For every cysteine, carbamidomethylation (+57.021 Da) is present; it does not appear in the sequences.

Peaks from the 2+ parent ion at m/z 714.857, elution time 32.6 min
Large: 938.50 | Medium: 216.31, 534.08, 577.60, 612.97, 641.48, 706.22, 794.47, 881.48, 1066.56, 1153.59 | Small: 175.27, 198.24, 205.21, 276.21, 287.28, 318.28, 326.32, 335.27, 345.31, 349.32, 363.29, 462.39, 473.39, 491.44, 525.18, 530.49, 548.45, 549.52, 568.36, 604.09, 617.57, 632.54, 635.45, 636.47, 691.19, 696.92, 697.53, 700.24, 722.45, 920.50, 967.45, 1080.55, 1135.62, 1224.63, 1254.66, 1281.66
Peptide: FGASKGSSASSISSR (prob. 99%)
Modified residues: none; Molecular formula: C58H97N19O23; Bond coverage: 12 of 14; Organism: Pogona vitticeps; Peptide ends: one end was not made by the enzyme
Peak annotations: 205.21 b2, 276.21 b3, 335.27 a4, 349.32 y3, 363.29 b4, 462.39 y4, 473.39 b5-H2O, 491.44 b5, 530.49 b6-H2O, 534.08 y11++, 548.45 b6, 568.36 y12-H2O++, 577.60 y12++, 612.97 y13++, 635.45 b7, 636.47 y6, 641.48 y14++, 706.22 precursor-H2O++, 722.45 b8, 794.47 y8, 881.48 y9, 920.50 y10-H2O, 938.50 y10, 1066.56 y11, 1080.55 b12, 1135.62 y12-H2O, 1153.59 y12, 1254.66 b14

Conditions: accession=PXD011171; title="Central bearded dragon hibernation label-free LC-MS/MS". Species: Pogona vitticeps. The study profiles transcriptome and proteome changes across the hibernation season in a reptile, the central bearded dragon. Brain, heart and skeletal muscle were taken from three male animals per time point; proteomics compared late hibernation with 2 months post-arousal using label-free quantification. Digestion protease: trypsin. Mass spectrometer used: Orbitrap Fusion Lumos. Fragment masses are of low resolution, good to about 0.5 m/z.